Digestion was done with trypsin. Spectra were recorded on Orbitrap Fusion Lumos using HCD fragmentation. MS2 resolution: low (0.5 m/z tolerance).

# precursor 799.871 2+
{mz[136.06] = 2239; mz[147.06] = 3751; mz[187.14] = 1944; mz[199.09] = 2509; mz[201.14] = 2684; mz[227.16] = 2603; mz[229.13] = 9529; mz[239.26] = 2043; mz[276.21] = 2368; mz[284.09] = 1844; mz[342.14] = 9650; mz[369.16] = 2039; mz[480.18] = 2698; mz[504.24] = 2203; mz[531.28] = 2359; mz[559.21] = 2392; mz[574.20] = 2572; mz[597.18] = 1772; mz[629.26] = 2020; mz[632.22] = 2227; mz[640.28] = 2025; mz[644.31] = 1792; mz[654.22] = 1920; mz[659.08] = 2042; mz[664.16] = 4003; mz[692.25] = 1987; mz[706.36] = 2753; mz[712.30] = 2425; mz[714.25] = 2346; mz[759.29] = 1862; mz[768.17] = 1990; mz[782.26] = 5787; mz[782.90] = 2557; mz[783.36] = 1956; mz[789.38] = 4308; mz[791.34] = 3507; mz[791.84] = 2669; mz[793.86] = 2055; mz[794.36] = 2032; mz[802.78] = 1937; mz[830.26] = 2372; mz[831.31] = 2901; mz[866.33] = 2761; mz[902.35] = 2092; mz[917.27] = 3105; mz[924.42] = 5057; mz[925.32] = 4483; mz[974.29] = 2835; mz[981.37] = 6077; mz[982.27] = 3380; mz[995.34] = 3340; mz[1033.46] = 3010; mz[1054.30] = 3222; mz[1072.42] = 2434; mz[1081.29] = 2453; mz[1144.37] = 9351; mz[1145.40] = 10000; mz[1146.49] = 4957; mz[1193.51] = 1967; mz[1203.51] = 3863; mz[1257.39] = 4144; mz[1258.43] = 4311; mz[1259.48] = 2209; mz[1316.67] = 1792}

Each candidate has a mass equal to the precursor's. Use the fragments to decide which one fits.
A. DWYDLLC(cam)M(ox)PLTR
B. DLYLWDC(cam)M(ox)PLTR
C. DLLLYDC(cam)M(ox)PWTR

C, i.e. DLLLYDC(cam)M(ox)PWTR. Matched b and y ions stand at 2 for A, 3 for B and 10 for C.

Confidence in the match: very strong, 99%
Labelled peaks:
  276.21 y2
  559.21 y4
  706.36 y5
  866.33 y6
  981.37 y7
  1144.37 y8
  1257.39 y9
  629.26 y9(2+)
  229.13 b2
  342.14 b3
  201.14 a2
  136.06 Y immonium
  982.27 y7 13C